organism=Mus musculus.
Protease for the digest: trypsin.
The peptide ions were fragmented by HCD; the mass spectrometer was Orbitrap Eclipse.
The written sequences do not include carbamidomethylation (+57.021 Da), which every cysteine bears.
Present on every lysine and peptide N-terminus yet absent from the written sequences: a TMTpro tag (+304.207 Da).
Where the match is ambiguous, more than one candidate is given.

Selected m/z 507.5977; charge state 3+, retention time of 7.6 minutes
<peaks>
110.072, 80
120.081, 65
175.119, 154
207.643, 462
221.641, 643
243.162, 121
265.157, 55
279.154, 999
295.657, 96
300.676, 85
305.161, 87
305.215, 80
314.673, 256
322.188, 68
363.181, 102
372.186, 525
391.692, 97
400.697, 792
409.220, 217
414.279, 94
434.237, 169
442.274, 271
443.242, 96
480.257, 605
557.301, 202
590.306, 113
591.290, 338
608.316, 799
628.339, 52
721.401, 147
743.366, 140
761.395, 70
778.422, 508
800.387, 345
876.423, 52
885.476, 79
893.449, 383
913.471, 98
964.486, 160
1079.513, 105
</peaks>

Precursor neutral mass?
1519.771 Da, the result of (m/z minus 1.00728) times 3.

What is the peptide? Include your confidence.
HDADGLQASFR
Conf.: 99%

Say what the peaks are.
110.072 (Imm-H), 120.081 (Imm-F), 175.119 (y(1)), 221.641 (b(1)++), 279.154 (b(2)++), 295.657 (y(5)-H2O++), 305.161 (y(2)-NH3), 305.215 (cleaved tag), 314.673 (b(3)++), 322.188 (y(2)), 363.181 (b(4)-H2O++), 372.186 (b(4)++), 391.692 (b(5)-H2O++), 400.697 (b(5)++), 409.220 (y(3)), 414.279 (a(1)), 442.274 (b(1)), 480.257 (y(4)), 557.301 (b(2)), 590.306 (y(5)-H2O), 591.290 (y(5)-NH3), 608.316 (y(5)), 628.339 (b(3)), 721.401 (y(6)), 743.366 (b(4)), 761.395 (y(7)-NH3), 778.422 (y(7)), 800.387 (b(5)), 876.423 (y(8)-NH3), 885.476 (a(6)), 893.449 (y(8)), 913.471 (b(6)), 964.486 (y(9)), 1079.513 (y(10))

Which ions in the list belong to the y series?
y1, y2, y3, y4, y5, y6, y7, y8, y9 and y10.

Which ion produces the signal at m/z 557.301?
The ion b(2) accounts for m/z 557.301: the first 2 residues (HD), charge 1+.

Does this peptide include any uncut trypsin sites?
It has none.

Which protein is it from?
Ribonuclease H2 subunit C (Rnaseh2c, Q9CQ18), residues 54 to 64.